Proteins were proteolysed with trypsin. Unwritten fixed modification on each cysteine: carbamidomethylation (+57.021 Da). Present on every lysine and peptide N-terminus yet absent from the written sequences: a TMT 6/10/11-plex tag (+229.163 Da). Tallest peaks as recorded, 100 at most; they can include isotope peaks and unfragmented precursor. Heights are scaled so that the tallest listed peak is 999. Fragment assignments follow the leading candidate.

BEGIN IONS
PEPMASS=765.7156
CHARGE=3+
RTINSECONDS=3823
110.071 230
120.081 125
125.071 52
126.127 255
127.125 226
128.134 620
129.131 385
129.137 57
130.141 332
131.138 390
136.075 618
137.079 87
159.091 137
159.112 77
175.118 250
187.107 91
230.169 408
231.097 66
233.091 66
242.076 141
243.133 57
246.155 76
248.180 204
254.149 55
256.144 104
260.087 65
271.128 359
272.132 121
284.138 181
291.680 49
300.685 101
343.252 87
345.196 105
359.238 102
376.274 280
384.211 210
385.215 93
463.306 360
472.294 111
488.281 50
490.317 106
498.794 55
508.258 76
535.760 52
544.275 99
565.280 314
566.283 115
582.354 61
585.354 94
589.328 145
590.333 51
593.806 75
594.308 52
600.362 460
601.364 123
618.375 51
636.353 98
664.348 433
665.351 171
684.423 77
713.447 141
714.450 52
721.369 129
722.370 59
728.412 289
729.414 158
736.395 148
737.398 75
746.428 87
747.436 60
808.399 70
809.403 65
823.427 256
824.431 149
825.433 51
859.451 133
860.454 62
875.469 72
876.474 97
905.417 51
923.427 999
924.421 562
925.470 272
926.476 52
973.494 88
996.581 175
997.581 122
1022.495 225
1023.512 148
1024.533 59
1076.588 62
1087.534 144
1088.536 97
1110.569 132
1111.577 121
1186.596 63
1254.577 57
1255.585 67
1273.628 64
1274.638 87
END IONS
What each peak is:
y1 +R: 175.12
y2 +A: 246.16
y3 +L: 359.24
y4 +E: 488.28
y5 +T: 589.33
y6 +F: 736.40
y7 +S: 823.43
y10 +SVT: 1110.57
y11 +Y: 1273.63
b1 +D: 345.20
b2 +Y: 508.26
b3 +G: 565.28
b4 +V: 664.35
b5 +G: 721.37
b6 +S: 808.40
b7 +D: 923.43
b8 +V: 1022.50
b7-H2O: 905.42
b10-H2O: 1254.58
a4: 636.35
int(GSD-H2O): 242.08
int(GSD): 260.09
imm. F: 120.08
imm. Y: 136.08
whole tag: 230.17
reporter ion: 126.13
reporter ion: 127.13
reporter ion: 128.13
reporter ion: 129.13
reporter ion: 129.14
reporter ion: 130.14
reporter ion: 131.14
imm. Y isotope: 137.08
b3 isotope: 566.28
y5 isotope: 590.33
b4 isotope: 665.35
b5 isotope: 722.37
y6 isotope: 737.40
b6 isotope: 809.40
y7 isotope: 824.43
y7 2nd isotope: 825.43
y10 isotope: 1111.58
b10-H2O isotope: 1255.59
y11 isotope: 1274.64
Ranked matches:
1) DYGVGSDVYSVTSFTELAR [99%]
PTMs: only the fixed ones; Elemental formula: C99[13C]4H156N23[15N]O35; Calculated mass: 2294.1269 Da; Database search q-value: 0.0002